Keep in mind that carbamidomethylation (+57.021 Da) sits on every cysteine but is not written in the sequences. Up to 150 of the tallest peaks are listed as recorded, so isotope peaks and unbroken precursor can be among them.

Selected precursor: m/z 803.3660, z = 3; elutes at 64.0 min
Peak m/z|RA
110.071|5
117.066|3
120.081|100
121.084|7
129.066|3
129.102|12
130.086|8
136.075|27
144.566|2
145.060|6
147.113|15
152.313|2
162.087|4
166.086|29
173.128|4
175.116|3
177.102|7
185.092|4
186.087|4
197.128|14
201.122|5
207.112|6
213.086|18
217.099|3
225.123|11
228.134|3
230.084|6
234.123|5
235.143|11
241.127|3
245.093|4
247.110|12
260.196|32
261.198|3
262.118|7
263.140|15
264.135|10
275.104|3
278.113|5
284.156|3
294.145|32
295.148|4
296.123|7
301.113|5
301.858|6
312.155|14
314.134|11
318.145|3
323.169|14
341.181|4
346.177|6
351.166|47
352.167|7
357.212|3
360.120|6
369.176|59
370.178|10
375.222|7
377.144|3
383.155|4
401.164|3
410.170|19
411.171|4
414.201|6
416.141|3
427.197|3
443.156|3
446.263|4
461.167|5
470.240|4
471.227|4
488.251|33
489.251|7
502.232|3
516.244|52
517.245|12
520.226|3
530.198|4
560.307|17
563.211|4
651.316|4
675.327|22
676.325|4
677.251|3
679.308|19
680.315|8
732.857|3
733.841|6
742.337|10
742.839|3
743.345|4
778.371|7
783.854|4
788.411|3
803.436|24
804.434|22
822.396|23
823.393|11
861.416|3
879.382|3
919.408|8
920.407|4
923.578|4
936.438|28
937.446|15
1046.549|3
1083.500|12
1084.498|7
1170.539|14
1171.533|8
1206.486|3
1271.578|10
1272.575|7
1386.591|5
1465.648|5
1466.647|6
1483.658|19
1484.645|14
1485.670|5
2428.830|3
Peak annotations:
| m/z | ion |
|---|---|
| 117.066 | int. SG-CO |
| 120.081 | immonium F |
| 121.084 | immonium F M+1 |
| 129.102 | y1-H2O+ |
| 130.086 | y1-NH3+ |
| 136.075 | immonium Y |
| 145.060 | int. SG |
| 147.113 | y1+ |
| 173.128 | int. LS-CO |
| 185.092 | int. PD-CO |
| 186.087 | int. NA |
| 197.128 | a2+ |
| 201.122 | int. LS |
| 207.112 | b2-H2O+ |
| 213.086 | int. PD |
| 217.099 | int. M[Oxidation]P-CO |
| 225.123 | b2+ |
| 234.123 | int. FN-CO |
| 235.143 | int. YV-CO |
| 245.093 | int. M[Oxidation]P |
| 247.110 | int. VM[Oxidation] |
| 260.196 | y2+ |
| 261.198 | y2+ M+1 |
| 262.118 | int. FN |
| 263.140 | int. YV |
| 284.156 | a3+ |
| 294.145 | b3-H2O+ |
| 295.148 | b3-H2O+ M+1 |
| 296.123 | int. PDT-H2O |
| 301.113 | int. DNA |
| 312.155 | b3+ |
| 314.134 | int. PDT |
| 341.181 | a4+ |
| 351.166 | b4-H2O+ |
| 352.167 | b4-H2O+ M+1 |
| 357.212 | y3-H2O+ |
| 360.120 | int. M[Oxidation]PD |
| 369.176 | b4+ |
| 370.178 | b4+ M+1 |
| 375.222 | y3+ |
| 377.144 | int. NFD |
| 401.164 | int. PDTS |
| 410.170 | int. YVM[Oxidation] |
| 411.171 | int. YVM[Oxidation] M+1 |
| 416.141 | int. DNAD |
| 446.263 | y4+ |
| 461.167 | int. M[Oxidation]PDT |
| 488.251 | a5+ |
| 489.251 | a5+ M+1 |
| 516.244 | b5+ |
| 517.245 | b5+ M+1 |
| 560.307 | y5+ |
| 651.316 | a6+ |
| 675.327 | y6+ |
| 676.325 | y6+ M+1 |
| 679.308 | b6+ |
| 680.315 | b6+ M+1 |
| 742.337 | y13++ |
| 742.839 | y13++ M+1 |
| 743.345 | y13++ M+2 |
| 778.371 | b7+ |
| 822.396 | y7+ |
| 823.393 | y7+ M+1 |
| 861.416 | b8-CH4SO+ |
| 919.408 | y8-NH3+ |
| 920.407 | y8-NH3+ M+1 |
| 936.438 | y8+ |
| 937.446 | y8+ M+1 |
| 1083.500 | y9+ |
| 1084.498 | y9+ M+1 |
| 1170.539 | y10+ |
| 1171.533 | y10+ M+1 |
| 1271.578 | y11+ |
| 1272.575 | y11+ M+1 |
| 1465.648 | y13-H2O+ |
| 1466.647 | y13-NH3+ |
| 1483.658 | y13+ |
Peptide: [Gln->pyro-Glu]-QLSGFYVM[Oxidation]PDTSFNFDNADLK
Confidence in the match: secure
Modifications: cyclisation to pyroglutamate on the N-terminus and oxidation on M8
Chemical formula: C109H154N24O36S
Theoretical neutral mass: 2407.0678 Da
Share of listed intensity explained: 79%
Bonds covered: 18 of 20
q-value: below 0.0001
Precursor neutral mass: 2407.076 Da
Residues the ladder does not order: Q1-L2, P9-D10

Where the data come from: Protease used: trypsin. Spectra were recorded on Q Exactive using HCD fragmentation.